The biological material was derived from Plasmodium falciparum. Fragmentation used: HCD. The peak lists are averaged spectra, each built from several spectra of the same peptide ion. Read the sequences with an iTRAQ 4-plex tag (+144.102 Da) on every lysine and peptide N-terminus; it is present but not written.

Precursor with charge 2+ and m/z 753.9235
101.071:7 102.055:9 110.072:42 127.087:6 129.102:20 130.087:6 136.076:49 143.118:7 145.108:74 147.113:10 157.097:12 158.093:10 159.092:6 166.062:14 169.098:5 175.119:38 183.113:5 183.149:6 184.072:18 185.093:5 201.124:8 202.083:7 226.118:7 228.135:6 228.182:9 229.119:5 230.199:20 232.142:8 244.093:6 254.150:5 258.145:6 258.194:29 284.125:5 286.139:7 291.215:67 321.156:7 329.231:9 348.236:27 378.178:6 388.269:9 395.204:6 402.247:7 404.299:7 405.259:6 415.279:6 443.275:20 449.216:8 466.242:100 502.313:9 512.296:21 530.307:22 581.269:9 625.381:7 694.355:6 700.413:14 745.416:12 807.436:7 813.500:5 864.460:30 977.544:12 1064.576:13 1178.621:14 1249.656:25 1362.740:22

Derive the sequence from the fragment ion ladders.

The precursor is at m/z 753.9235, its charge is 2+, and its neutral mass is 1505.832 Da.

y ladder, starting at 19.018 for water plus a proton, read from the C-terminus:
y1 175.119: +156.101 = R
y3 395.204: +220.085 = possibly G + Y
y4 466.242: +71.038 = A
y5 581.269: +115.027 = D
y6 694.355: +113.086 = L/I
y7 807.436: +113.081 = L/I
y8 864.460: +57.024 = G
y9 977.544: +113.084 = L/I
y10 1064.576: +87.032 = S
y11 1178.621: +114.045 = N
y12 1249.656: +71.035 = A
Beyond the last y ion, up to the whole peptide (MH+): 257.18 = L/I with the terminal +144.10

The b series goes from the N-terminus, and its starting value is a proton (1.007):
b1 258.194: +257.187 = L/I with the terminal +144.10
b2 329.231: +71.037 = A
b3 443.275: +114.044 = N
b4 530.307: +87.032 = S
b6 700.413: +170.106 = possibly A + V, or G + L/I
b7 813.500: +113.087 = L/I

That gives LANSLGLLDA[220.085 Da]R; these steps do not settle the rest. L stands for leucine or isoleucine, which have the same mass.

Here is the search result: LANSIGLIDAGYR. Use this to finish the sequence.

220.085 Da is GY, whose residues add up to 220.085.
The whole peptide comes to 1505.832 Da, against 1505.832 measured.

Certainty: 99%
Peak assignments: 136.08 [imm(Y)] | 145.11 [tag ion] | 158.09 [y1-NH3] | 175.12 [y1] | 183.11 [int SI-H2O] | 184.07 [int NS-H2O] | 201.12 [int SI] | 202.08 [int NS] | 229.12 [int ID] | 230.20 [a1] | 244.09 [int DAG] | 258.15 [int SIG] | 258.19 [b1] | 321.16 [y2-NH3] | 329.23 [b2] | 378.18 [y3-NH3] | 395.20 [y3] | 415.28 [a3] | 443.28 [b3] | 449.22 [y4-NH3] | 466.24 [y4] | 502.31 [a4] | 512.30 [b4-H2O] | 530.31 [b4] | 581.27 [y5] | 625.38 [b5-H2O] | 694.36 [y6] | 700.41 [b6] | 745.42 [precursor-NH3++] | 807.44 [y7] | 813.50 [b7] | 864.46 [y8] | 977.54 [y9] | 1064.58 [y10] | 1178.62 [y11] | 1249.66 [y12]